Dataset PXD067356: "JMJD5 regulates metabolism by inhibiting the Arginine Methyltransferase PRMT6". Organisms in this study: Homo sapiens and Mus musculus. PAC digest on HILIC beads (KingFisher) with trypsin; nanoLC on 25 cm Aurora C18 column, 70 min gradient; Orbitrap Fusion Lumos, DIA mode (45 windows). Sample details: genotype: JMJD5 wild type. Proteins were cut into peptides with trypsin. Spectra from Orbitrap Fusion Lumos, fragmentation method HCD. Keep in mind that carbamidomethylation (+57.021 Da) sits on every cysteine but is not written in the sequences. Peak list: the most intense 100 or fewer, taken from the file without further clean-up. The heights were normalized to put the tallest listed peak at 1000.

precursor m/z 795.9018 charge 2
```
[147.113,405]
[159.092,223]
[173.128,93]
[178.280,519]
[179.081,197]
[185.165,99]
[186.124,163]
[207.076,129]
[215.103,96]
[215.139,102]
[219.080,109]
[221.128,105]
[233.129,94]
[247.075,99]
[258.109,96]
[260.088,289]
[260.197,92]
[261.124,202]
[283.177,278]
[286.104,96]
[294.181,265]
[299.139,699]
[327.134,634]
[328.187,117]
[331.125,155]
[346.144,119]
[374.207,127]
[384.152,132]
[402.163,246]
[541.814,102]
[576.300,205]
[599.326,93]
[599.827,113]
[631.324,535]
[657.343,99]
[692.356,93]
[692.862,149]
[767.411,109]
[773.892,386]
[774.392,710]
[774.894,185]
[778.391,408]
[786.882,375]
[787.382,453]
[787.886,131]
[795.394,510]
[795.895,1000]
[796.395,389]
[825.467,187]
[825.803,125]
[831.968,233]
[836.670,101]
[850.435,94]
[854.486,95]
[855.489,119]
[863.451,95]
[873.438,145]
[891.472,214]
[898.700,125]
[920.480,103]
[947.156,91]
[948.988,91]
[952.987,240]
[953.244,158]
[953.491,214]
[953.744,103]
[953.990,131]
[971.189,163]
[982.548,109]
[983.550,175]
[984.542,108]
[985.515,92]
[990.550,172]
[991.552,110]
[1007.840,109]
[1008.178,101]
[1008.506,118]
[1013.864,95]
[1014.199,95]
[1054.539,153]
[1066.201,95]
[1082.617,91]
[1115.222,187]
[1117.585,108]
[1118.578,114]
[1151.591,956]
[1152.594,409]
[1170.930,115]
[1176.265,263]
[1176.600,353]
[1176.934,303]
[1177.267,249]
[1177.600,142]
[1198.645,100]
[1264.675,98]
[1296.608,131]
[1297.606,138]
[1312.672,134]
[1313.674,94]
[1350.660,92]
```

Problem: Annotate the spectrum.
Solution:
y_1	147.113
y_5	631.324
y_6	778.391
y_7	891.472
y_8	1054.539
y_9	1151.591
y_9++	576.300
y_10	1264.675
b_2	327.134
a_2	299.139
internal-YLP	374.207
y_9 isotope	1152.594

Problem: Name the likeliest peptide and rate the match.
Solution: YYLPYIFPNICK
Estimated confidence: 0.99

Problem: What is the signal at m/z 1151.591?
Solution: It is y_9 at m/z 1151.591: the last 9 residues (PYIFPNICK), charge 1+.

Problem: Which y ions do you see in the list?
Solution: y1, y5, y6, y7, y8, y9 and y10.